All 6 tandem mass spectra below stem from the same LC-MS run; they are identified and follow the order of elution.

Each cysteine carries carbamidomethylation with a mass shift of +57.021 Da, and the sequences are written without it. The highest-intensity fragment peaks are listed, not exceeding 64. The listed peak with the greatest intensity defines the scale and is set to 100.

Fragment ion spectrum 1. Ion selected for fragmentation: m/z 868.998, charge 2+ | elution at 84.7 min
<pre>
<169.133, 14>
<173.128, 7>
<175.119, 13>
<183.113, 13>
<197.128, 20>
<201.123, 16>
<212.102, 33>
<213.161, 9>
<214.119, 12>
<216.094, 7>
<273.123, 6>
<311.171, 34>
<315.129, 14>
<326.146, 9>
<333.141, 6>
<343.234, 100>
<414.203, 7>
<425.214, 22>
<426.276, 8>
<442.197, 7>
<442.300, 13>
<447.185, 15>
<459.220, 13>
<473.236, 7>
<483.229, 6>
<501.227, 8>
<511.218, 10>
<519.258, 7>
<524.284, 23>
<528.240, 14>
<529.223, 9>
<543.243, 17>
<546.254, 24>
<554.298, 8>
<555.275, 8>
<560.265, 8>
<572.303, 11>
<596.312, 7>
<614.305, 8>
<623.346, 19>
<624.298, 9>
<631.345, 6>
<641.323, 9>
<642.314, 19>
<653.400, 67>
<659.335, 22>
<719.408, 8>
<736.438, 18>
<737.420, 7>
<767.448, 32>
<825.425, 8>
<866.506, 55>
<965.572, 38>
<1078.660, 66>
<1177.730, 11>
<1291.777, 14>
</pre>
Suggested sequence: ISSGTNVLVVNPNVPVK
Match confidence: 0.99
Other possibilities: none
Chemical formula: C77H133N21O24; Monoisotopic mass: 1735.9832 Da; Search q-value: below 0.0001; Order taken from the database: I1-S2, S3-T5, P12-N13, P15-K17
Ion assignments: 343.234 = y3 | 653.400 = y6 | 1078.660 = y10 | 866.506 = y8 | 965.572 = y9 | 311.171 = int VNP | 212.102 = int NP | 767.448 = y7 | 425.214 = int VNPN | 659.335 = b7 | 197.128 = int VP | 642.314 = b7-NH3 | 543.243 = b6-NH3 | 201.123 = b2 | 169.133 = int VP-CO | 1291.777 = y12 | 183.113 = b2-H2O | 442.300 = y4 | 214.119 = int NV | 1177.730 = y11 | 213.161 = int VL | 641.323 = b7-H2O | 326.146 = int NPN | 560.265 = b6 | 173.128 = a2 | 631.345 = a7 | 333.141 = int SSGT

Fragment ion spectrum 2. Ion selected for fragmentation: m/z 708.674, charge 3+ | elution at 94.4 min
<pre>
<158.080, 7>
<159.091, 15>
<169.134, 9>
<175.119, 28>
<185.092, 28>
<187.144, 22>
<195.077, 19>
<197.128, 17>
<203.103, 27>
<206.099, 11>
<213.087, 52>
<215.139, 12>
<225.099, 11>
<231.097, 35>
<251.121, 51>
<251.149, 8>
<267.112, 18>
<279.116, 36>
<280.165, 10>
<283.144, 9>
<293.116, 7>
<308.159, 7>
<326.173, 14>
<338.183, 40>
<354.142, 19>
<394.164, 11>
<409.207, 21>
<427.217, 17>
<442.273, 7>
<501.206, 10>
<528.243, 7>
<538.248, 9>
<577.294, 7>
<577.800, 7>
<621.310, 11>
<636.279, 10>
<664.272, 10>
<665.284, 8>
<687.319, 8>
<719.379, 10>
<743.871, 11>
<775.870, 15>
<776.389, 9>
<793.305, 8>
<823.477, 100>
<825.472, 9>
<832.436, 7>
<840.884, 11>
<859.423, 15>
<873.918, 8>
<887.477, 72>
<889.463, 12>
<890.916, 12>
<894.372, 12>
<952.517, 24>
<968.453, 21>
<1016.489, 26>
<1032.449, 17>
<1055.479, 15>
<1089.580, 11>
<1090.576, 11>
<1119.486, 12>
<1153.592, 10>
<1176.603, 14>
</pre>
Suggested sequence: ETLTEYFSHEPANVM[Oxidation]LAR
Match confidence: 0.90
Other possibilities: none
Chemical formula: C93H142N24O31S; Monoisotopic mass: 2122.9994 Da; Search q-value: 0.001; Order taken from the database: E1-T2, T4-E5, Y6-S8, H9-E10, P11-A12, N13-A17
Ion assignments: 823.477 = y8-CH4SO | 887.477 = y8 | 213.087 = b2-H2O | 231.097 = b2 | 175.119 = y1 | 203.103 = a2 | 952.517 = y9-CH4SO | 354.142 = int SHE | 427.217 = b4-H2O | 775.870 = y13++ | 326.173 = b3-H2O | 1176.603 = y11-CH4SO | 890.916 = y15++ | 743.871 = y13-CH4SO++ | 1090.576 = y10-CH4SO M+1 | 1089.580 = y10-CH4SO | 719.379 = y6 | 501.206 = int FSHE | 1153.592 = y10 | 442.273 = y4-CH4SO | 577.800 = y10++ M+1 | 577.294 = y10++

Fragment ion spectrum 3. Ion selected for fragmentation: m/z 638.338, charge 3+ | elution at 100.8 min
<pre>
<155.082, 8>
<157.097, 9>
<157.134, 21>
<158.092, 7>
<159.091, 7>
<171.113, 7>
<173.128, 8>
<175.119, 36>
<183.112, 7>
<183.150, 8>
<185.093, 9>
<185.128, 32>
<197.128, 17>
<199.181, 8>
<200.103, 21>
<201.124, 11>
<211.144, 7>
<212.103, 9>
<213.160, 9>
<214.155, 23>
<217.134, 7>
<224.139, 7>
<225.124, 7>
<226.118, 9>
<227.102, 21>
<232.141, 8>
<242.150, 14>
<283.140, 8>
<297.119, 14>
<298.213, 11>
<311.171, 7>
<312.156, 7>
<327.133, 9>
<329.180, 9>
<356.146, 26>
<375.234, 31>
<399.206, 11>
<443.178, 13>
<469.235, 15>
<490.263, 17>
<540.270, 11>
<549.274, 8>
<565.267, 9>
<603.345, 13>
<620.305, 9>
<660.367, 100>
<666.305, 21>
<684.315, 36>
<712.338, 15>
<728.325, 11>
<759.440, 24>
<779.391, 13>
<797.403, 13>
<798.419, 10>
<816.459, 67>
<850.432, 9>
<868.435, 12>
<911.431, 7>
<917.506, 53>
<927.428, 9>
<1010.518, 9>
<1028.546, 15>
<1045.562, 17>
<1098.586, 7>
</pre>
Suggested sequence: QLSPEELAQTGVGLDTVR
Match confidence: 0.99
Other possibilities: none
Chemical formula: C81H137N23O30; Monoisotopic mass: 1911.9902 Da; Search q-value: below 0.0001; Order taken from the database: Q1-L2, P4-E6, T16-V17
Ion assignments: 660.367 = y6 | 816.459 = y8 | 917.506 = y9 | 175.119 = y1 | 684.315 = b6 | 185.128 = int LA | 375.234 = y3 | 356.146 = int PEE | 759.440 = y7 | 214.155 = a2 | 227.102 = int PE | 200.103 = int AQ | 157.134 = int LA-CO | 666.305 = b6-H2O | 490.263 = y4 | 1045.562 = y10 | 1028.546 = y10-NH3 | 242.150 = b2 | 779.391 = b7-H2O | 603.345 = y5 | 797.403 = b7 | 443.178 = int SPEE | 868.435 = b8 | 201.124 = int LS | 850.432 = b8-H2O | 329.180 = b3 | 185.093 = int SP | 157.097 = int GV | 173.128 = int LS-CO | 1098.586 = y11-H2O | 171.113 = int GL | 224.139 = b2-H2O | 311.171 = b3-H2O | 225.124 = b2-NH3 | 158.092 = y1-NH3 | 183.112 = int LS-H2O | 312.156 = b3-NH3

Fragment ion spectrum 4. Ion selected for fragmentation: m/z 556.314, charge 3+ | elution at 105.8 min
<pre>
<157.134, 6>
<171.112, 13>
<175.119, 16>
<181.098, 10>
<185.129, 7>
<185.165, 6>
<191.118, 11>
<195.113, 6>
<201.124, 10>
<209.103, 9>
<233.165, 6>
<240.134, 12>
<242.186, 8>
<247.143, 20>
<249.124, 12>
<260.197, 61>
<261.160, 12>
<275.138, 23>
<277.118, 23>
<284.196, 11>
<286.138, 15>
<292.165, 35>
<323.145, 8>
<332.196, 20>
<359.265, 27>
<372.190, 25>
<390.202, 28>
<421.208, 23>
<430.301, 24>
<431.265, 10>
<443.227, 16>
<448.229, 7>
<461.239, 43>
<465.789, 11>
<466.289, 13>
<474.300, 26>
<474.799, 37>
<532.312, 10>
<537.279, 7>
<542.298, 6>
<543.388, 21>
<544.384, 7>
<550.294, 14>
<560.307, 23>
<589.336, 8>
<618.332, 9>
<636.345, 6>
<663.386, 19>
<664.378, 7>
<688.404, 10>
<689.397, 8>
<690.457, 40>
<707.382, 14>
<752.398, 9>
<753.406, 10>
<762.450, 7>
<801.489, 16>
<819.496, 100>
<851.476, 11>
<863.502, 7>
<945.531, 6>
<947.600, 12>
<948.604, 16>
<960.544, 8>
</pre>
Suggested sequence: AHNITVAPTVLFLDR
Match confidence: 0.90
Other possibilities: none
Chemical formula: C76H123N21O21; Monoisotopic mass: 1665.9202 Da; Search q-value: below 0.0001; Order taken from the database: A1-H2, I4-T5, F12-L13
Ion assignments: 332.196 = y5++ | 663.386 = y5 | 175.119 = y1 | 550.294 = y4 | 707.382 = b7 | 618.332 = b6-H2O | 209.103 = b2 | 323.145 = b3 | 689.397 = b13++ | 960.544 = y8 | 762.450 = y6 | 537.279 = b5 | 664.378 = y12-NH3++ | 863.502 = y7 | 636.345 = b6

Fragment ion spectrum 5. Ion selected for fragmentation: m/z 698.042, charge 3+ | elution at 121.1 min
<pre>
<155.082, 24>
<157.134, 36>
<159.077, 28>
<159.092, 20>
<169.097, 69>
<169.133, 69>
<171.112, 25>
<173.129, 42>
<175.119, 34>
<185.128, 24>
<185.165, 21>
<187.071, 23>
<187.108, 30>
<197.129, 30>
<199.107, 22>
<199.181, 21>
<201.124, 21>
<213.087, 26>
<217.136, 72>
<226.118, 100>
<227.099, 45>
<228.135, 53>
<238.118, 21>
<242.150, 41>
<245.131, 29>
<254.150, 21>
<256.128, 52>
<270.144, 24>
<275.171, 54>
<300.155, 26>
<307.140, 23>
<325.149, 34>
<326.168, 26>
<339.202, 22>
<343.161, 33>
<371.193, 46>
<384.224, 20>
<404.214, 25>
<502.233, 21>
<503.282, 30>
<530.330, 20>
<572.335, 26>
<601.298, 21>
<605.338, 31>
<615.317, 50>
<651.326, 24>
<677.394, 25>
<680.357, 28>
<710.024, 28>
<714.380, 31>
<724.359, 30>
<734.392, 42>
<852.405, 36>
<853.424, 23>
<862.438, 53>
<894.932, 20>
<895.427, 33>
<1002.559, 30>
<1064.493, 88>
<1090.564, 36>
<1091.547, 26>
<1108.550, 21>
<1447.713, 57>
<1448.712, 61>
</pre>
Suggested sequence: SRFTIEQIDPEVFAAIQK
Match confidence: 0.90
Other possibilities: none
Chemical formula: C95H150N24O29; Monoisotopic mass: 2091.1001 Da; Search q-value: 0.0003; Order taken from the database: S1-I5, I8-D9, P10-V12, A14-I16, Q17-K18
Ion assignments: 275.171 = y2 | 862.438 = b7 | 734.392 = b6 | 1090.564 = b9 | 605.338 = b5 | 1002.559 = y9 | 677.394 = y6 | 339.202 = y6++ | 238.118 = b4-NH3++ | 530.330 = y5
Probable second peptide in the scan: IMEGLAVPASSIVSPQIFGHPGTKPDAYDVEGAK, charge 5, m/z 697.16; its peaks: 245.131 = b2 | 404.214 = y4 | 503.282 = y5 | 615.317 = b6 | 714.380 = b7 | 852.405 = y8 | 1064.493 = y10 | 1447.713 = y14

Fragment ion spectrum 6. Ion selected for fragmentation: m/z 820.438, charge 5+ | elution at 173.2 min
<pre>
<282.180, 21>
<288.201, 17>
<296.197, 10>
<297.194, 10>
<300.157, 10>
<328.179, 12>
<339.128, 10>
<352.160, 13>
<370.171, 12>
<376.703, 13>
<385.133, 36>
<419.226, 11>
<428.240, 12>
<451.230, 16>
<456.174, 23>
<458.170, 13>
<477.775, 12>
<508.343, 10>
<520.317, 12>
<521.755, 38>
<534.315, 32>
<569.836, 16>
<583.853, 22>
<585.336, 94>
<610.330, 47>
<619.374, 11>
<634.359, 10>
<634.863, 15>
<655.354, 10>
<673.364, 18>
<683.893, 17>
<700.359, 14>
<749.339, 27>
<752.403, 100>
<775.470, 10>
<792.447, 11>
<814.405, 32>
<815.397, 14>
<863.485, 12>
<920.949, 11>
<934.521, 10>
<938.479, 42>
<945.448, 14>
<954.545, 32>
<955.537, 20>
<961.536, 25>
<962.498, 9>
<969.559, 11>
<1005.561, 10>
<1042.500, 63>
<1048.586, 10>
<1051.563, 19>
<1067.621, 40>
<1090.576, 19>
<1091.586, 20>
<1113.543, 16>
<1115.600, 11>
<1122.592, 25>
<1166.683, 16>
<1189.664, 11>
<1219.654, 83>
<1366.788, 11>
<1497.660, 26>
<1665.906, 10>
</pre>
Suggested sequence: VPEHPIPLALVAELGQPLISATLQLPGDDAPMNDPAEIR
Match confidence: 0.90
Other possibilities: none
Chemical formula: C183H297N47O57S; Monoisotopic mass: 4097.1507 Da; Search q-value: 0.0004; Order taken from the database: V1-I6, P7-A9, L14-L25, P26-D29, P35-E37, I38-R39
Ion assignments: 752.403 = b7-H2O | 585.336 = y5 | 1042.500 = y9 | 1067.621 = b10 | 521.755 = y9++ | 385.133 = int PGDD | 954.545 = b9 | 814.405 = y7 | 534.315 = b10++ | 749.339 = y14++ | 1497.660 = y14 | 456.174 = int PGDDA | 583.853 = b11++ | 282.180 = int PLA | 673.364 = b6 | 683.893 = b13++ | 288.201 = y2 | 1166.683 = b11 | 1113.543 = y10 | 700.359 = y6 | 945.448 = y8 | 458.170 = int PMND | 376.703 = b7-H2O++ | 477.775 = b9++ | 328.179 = b6-H2O++ | 619.374 = b12++ | 1366.788 = b13 | 300.157 = int VAE | 655.354 = b6-H2O

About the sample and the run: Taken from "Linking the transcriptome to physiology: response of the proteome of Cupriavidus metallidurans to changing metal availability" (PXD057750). Sample from Cupriavidus metallidurans CH34. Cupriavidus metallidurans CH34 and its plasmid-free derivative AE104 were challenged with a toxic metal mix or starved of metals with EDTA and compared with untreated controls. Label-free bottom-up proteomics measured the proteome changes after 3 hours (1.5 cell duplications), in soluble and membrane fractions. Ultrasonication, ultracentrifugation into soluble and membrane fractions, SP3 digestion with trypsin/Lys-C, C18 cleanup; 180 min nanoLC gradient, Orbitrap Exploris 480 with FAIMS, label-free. Conditions of this sample: medium: Tris-buffered mineral salt medium with sodium gluconate. Peptides were produced with trypsin as the protease. The peptide ions were fragmented by HCD; the mass spectrometer was Orbitrap Exploris 480.